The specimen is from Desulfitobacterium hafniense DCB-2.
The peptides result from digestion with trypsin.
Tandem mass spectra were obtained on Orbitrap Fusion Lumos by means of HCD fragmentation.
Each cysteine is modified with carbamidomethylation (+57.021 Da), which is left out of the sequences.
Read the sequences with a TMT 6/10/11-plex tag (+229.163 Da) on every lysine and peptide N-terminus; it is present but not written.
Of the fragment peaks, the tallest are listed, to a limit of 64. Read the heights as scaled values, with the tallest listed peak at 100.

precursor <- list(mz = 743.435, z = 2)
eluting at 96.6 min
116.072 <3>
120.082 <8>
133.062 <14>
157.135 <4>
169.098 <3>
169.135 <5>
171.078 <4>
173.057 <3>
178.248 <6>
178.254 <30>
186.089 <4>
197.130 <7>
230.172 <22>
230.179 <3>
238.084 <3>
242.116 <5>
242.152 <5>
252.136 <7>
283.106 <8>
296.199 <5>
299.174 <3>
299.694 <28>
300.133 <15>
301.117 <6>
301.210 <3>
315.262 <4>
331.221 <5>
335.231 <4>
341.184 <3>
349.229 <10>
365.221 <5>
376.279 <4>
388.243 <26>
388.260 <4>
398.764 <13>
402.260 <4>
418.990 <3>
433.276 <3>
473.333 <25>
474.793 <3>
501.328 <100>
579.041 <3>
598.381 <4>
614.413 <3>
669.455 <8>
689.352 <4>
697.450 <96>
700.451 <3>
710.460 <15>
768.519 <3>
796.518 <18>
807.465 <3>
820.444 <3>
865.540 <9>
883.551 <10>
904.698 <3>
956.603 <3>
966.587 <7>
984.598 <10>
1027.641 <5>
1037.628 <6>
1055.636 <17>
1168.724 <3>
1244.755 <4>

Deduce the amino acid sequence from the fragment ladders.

The precursor appears at m/z 743.435 with charge 2+; its neutral mass is 1484.855 Da.

b ladder, starting at 1.007 for a proton, read from the N-terminus:
b1 331.221: +330.214 = T with the terminal +229.16
b2 388.243: +57.022 = G
b3 501.328: +113.085 = L/I
b4 598.381: +97.053 = P
b5 697.450: +99.069 = V
b6 796.518: +99.068 = V
b7 883.551: +87.033 = S
b8 984.598: +101.047 = T
b9 1055.636: +71.038 = A
b10 1168.724: +113.088 = L/I
Last b ion to MH+ minus water: 299.13 = a stretch of undetermined residues

That gives TGLPVVSTAL<gap 299.13>; these steps do not settle the rest. Each L may be isoleucine.

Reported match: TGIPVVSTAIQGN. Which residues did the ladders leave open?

QGN accounts for the 299.13 gap (calc. 299.123).
Its calculated mass is 1484.840 Da, and the precursor gives 1484.855.

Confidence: 99%
Annotation: 501.328 [b_3], 697.450 [b_5], 388.243 [b_2], 473.333 [a_3], 230.172 [whole tag], 796.518 [b_6], 1055.636 [b_9], 300.133 [y_3-H2O], 133.062 [y_1], 883.551 [b_7], 984.598 [b_8], 865.540 [b_7-H2O], 669.455 [a_5], 966.587 [b_8-H2O], 197.130 [int PV], 1037.628 [b_9-H2O], 301.117 [y_3-NH3], 169.135 [int PV-CO], 296.199 [int PVV], 242.152 [int IQ], 1027.641 [a_9], 331.221 [b_1], 186.089 [int QG], 598.381 [b_4], 768.519 [a_6], 1168.724 [b_10], 173.057 [y_2-NH3], 299.174 [int IQG], 956.603 [a_8]